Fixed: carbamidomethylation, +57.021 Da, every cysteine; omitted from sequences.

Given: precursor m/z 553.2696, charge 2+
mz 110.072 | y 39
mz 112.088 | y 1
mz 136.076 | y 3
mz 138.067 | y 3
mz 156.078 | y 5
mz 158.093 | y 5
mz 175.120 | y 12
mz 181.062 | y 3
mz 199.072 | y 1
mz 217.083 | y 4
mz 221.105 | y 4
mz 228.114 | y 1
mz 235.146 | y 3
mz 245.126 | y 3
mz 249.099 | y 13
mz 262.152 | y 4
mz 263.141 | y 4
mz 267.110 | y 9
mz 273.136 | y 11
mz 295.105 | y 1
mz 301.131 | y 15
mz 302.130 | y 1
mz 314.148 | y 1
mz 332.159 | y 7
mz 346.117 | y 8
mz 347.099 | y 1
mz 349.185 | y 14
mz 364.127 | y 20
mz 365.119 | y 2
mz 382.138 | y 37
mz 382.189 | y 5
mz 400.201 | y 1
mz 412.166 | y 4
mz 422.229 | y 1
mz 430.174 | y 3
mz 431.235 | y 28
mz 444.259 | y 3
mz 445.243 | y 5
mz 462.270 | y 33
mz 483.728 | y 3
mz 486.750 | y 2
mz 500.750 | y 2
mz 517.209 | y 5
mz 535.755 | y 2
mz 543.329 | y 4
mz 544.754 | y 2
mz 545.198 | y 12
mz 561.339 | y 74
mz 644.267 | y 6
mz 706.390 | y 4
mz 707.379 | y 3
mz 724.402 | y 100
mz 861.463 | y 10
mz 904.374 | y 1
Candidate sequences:
- DEHYVLSSR (prob. 99%)
Mods: none
Calculated monoisotopic mass: 1104.5200 Da
Mass error: +4.2 ppm
Matched intensity: 92%
From protein: Creatine kinase S-type, mitochondrial (CKMT2, P17540)
Precursor neutral mass: 1104.525 Da
Fragment ions:
mz 110.072 | y 39 | assignment immonium H
mz 112.088 | y 1 | assignment immonium R-17
mz 136.076 | y 3 | assignment immonium Y
mz 138.067 | y 3 | assignment ?
mz 156.078 | y 5 | assignment ?
mz 158.093 | y 5 | assignment y1-17
mz 175.120 | y 12 | assignment y1
mz 181.062 | y 3 | assignment ?
mz 199.072 | y 1 | assignment ?
mz 217.083 | y 4 | assignment a2
mz 221.105 | y 4 | assignment ?
mz 228.114 | y 1 | assignment ?
mz 235.146 | y 3 | assignment int. YV-28
mz 245.126 | y 3 | assignment y2-17
mz 249.099 | y 13 | assignment int. EH-18
mz 262.152 | y 4 | assignment y2
mz 263.141 | y 4 | assignment int. YV
mz 267.110 | y 9 | assignment int. EH
mz 273.136 | y 11 | assignment int. HY-28
mz 295.105 | y 1 | assignment ?
mz 301.131 | y 15 | assignment int. HY
mz 302.130 | y 1 | assignment ?
mz 314.148 | y 1 | assignment ?
mz 332.159 | y 7 | assignment y3-17
mz 346.117 | y 8 | assignment ?
mz 347.099 | y 1 | assignment ?
mz 349.185 | y 14 | assignment y3
mz 364.127 | y 20 | assignment b3-18
mz 365.119 | y 2 | assignment ?
mz 382.138 | y 37 | assignment b3
mz 382.189 | y 5 | assignment ?
mz 400.201 | y 1 | assignment int. HYV
mz 412.166 | y 4 | assignment int. EHY-18
mz 422.229 | y 1 | assignment y7-18^2+
mz 430.174 | y 3 | assignment int. EHY
mz 431.235 | y 28 | assignment y7^2+
mz 444.259 | y 3 | assignment y4-18
mz 445.243 | y 5 | assignment y4-17
mz 462.270 | y 33 | assignment y4
mz 483.728 | y 3 | assignment ?
mz 486.750 | y 2 | assignment y8-18^2+
mz 500.750 | y 2 | assignment ?
mz 517.209 | y 5 | assignment a4
mz 535.755 | y 2 | assignment ?
mz 543.329 | y 4 | assignment y5-18
mz 544.754 | y 2 | assignment p-17^2+
mz 545.198 | y 12 | assignment b4
mz 561.339 | y 74 | assignment y5
mz 644.267 | y 6 | assignment b5
mz 706.390 | y 4 | assignment y6-18
mz 707.379 | y 3 | assignment y6-17
mz 724.402 | y 100 | assignment y6
mz 861.463 | y 10 | assignment y7
mz 904.374 | y 1 | assignment ?

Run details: The sample under study is from Homo sapiens. Ions fragmented via HCD.